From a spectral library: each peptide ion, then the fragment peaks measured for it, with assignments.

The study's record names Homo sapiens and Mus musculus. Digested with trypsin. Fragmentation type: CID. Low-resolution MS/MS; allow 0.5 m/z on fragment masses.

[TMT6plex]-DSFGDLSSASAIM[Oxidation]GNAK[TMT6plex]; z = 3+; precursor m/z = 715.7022
376.26 47 <y1>
432.25 9 <b2>
447.35 23 <y2>
501.86 10
521.31 15
523.14 12
530.53 22
546.34 34 <b9-H2O++>
555.84 13
556.76 17
557.41 11
561.37 15 <y3>
571.04 54
589.76 32 <b10-H2O++>
600.38 16 <y4-H2O>
601.20 17
616.03 24
617.51 39
618.57 83 <y4>
622.80 21
625.36 86 <b11-H2O++>
633.10 9
634.55 26 <b11++>
635.54 16
641.39 13 <y11++>
642.38 16
643.50 47
649.40 11
657.31 27
669.66 55
671.03 15
675.47 20
679.10 13
687.18 11
688.30 15
690.91 64 <b12++>
691.63 12
694.41 14
697.34 12
698.31 76 <y12++>
699.11 10
701.34 15
703.64 48
706.30 16
745.38 10
748.43 10 <y5-NH3>
764.48 50 <b13++>
765.39 55 <y5>
771.40 12
804.41 9
816.75 11
864.42 10 <b6>
876.60 12 <b16-H2O++>
878.38 19 <y6>
885.55 100 <b16++>
949.47 11 <y7>
951.33 12 <b7>
985.56 13
986.46 14
987.47 12
1109.34 11 <b9>
1187.65 19
1196.60 11 <b10>
1267.57 15 <b11>
How sure: firm, 99%